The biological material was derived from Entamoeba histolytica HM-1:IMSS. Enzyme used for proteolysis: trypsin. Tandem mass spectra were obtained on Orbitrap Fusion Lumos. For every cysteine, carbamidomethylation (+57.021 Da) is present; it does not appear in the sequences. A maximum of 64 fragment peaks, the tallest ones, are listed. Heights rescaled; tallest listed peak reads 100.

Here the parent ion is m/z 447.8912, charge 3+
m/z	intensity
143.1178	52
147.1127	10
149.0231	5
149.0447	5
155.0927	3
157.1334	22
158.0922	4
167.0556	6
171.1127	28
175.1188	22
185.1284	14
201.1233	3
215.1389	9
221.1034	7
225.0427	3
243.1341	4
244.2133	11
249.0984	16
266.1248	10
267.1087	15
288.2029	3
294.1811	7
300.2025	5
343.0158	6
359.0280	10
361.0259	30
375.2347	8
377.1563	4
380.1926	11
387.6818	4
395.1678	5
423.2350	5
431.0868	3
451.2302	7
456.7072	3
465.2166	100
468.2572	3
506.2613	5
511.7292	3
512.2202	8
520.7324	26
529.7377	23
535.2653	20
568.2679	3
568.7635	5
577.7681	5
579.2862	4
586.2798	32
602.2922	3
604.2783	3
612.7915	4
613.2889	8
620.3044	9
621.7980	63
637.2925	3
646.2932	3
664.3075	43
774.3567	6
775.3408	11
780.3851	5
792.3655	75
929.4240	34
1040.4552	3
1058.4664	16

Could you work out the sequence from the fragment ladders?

The precursor ion (m/z 447.8912, charge 3+) has a neutral mass of 1340.652 Da.

y fragments, read from the C-terminus, starting with one water and one proton (19.018):
y1 175.1188: +156.1010 = R
y2 288.2029: +113.0841 = L/I
y3 375.2347: +87.0318 = S
y4 535.2653: +160.0306 = C(+57.02)
y5 664.3075: +129.0422 = E
y6 792.3655: +128.0580 = Q
y7 929.4240: +137.0585 = H
y8 1058.4664: +129.0424 = E
Spacing between the final y ion and MH+: 283.19 = an open gap

These singly charged ions give only part of the sequence: [gap 283.19]EHQECSLR. L is written for L/I.

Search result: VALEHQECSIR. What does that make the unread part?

283.19 = VAL (calculated 283.190)
Whole peptide: calculated 1340.651 Da, measured 1340.652.

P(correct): 0.99
Assigned peaks: 143.1178 (a2); 157.1334 (internal AL-CO); 158.0922 (y1-NH3); 171.1127 (b2); 175.1188 (y1); 185.1284 (internal AL); 201.1233 (internal SI); 215.1389 (internal LE-CO); 243.1341 (internal LE); 249.0984 (internal EH-H2O); 266.1248 (internal HQ); 267.1087 (internal EH); 288.2029 (y2); 375.2347 (y3); 377.1563 (internal EHQ-H2O); 380.1926 (internal LEH); 387.6818 (y6-H2O++); 395.1678 (internal EHQ); 451.2302 (internal ALEH); 456.7072 (y7-NH3++); 465.2166 (y7++); 520.7324 (y8-H2O++); 529.7377 (y8++); 535.2653 (y4); 577.7681 (y9-NH3++); 586.2798 (y9++); 612.7915 (y10-H2O++); 613.2889 (y10-NH3++); 621.7980 (y10++); 646.2932 (y5-H2O); 664.3075 (y5); 774.3567 (y6-H2O); 775.3408 (y6-NH3); 792.3655 (y6); 929.4240 (y7); 1040.4552 (y8-H2O); 1058.4664 (y8)